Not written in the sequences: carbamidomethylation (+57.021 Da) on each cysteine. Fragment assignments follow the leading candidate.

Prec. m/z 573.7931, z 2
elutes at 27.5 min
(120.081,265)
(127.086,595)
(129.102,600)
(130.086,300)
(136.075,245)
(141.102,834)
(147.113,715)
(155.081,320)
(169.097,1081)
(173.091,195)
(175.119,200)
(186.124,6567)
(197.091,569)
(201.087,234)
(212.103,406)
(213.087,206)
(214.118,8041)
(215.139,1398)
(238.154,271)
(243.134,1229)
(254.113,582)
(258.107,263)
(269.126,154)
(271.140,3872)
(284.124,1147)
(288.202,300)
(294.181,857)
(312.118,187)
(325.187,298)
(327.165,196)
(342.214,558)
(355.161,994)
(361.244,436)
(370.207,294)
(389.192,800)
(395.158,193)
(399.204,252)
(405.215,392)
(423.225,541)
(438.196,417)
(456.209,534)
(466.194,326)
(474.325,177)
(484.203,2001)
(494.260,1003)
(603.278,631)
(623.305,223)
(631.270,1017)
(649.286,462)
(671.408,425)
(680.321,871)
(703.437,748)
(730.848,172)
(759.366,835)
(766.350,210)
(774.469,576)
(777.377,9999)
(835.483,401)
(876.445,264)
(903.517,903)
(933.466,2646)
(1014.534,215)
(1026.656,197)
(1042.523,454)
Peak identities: 147.113 (y1 +K), 294.181 (y2 +F), 423.225 (y3 +E), 494.260 (y4 +A), 623.305 (y5 +E), 680.321 (y6 +G), 777.377 (y7 +P), 389.192 (y7²⁺), 876.445 (y8 +V), 933.466 (y9 +G), 214.118 (b2 +NV), 271.140 (b3 +G), 370.207 (b4 +V), 129.102 (y1-H2O), 130.086 (y1-NH3), 405.215 (y3-H2O), 759.366 (y7-H2O), 1014.534 (y10-H2O), 197.091 (b2-NH3), 254.113 (b3-NH3), 186.124 (a2), 342.214 (a4), 127.086 (internal PG-CO), 155.081 (internal PG), 173.091 (internal EA-CO), 201.087 (internal EA), 258.107 (internal GEA), 284.124 (internal PGE), 355.161 (internal PGEA), 484.203 (internal PGEAE), 631.270 (internal PGEAEF), 120.081 (immonium F)
Top candidate: NVGVPGEAEFK - 99%
PTMs: none
Elemental formula: C51H79N13O17
Theoretical neutral mass: 1145.5717 Da
Error: -0.0 ppm
Matched intensity: 77%
Cleavages seen: 9 of 10
Measured neutral mass: 1145.572 Da
Stretches of unproven order: N1-V2

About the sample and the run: The enzyme used for digestion was trypsin. MS2 spectra: HCD, acquired on Q Exactive HF.